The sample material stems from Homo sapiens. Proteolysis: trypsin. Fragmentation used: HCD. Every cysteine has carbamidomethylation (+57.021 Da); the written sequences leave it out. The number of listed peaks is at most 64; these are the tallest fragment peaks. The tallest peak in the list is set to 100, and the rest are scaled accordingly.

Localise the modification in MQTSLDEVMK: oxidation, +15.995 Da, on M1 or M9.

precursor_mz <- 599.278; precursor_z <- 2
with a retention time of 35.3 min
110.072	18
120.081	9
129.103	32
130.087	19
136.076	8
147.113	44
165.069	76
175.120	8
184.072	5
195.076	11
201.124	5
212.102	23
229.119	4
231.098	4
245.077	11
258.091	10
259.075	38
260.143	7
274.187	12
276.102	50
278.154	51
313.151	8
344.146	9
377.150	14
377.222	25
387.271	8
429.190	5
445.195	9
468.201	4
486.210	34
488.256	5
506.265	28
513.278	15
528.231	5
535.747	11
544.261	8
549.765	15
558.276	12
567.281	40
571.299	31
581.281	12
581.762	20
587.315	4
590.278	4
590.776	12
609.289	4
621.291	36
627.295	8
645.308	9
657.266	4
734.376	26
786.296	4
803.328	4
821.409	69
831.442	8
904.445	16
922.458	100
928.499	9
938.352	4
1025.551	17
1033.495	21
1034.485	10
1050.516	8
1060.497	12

Answer: M1 (M(ox)QTSLDEVMK). y2 at 278.154, y7 at 821.409 and y8 at 922.458 can be explained by M1 but not by M9.

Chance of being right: 99%
Ions assigned: {"147.113": "y1 +K", "278.154": "y2 +M", "377.222": "y3 +V", "506.265": "y4 +E", "621.291": "y5 +D", "734.376": "y6 +L", "821.409": "y7 +S", "922.458": "y8 +T", "1050.516": "y9 +Q", "276.102": "b2 +M(ox)Q", "377.150": "b3 +T", "129.103": "y1-H2O", "130.087": "y1-NH3", "260.143": "y2-H2O", "488.256": "y4-H2O", "904.445": "y8-H2O", "1033.495": "y9-NH3", "212.102": "b2-CH4SO", "258.091": "b2-H2O", "259.075": "b2-NH3", "313.151": "b3-CH4SO", "803.328": "b7-H2O", "567.281": "parent-CH4SO++", "590.278": "parent-H2O++", "201.124": "internal SL", "229.119": "internal LD", "245.077": "internal DE", "344.146": "internal DEV", "445.195": "internal SLDE"}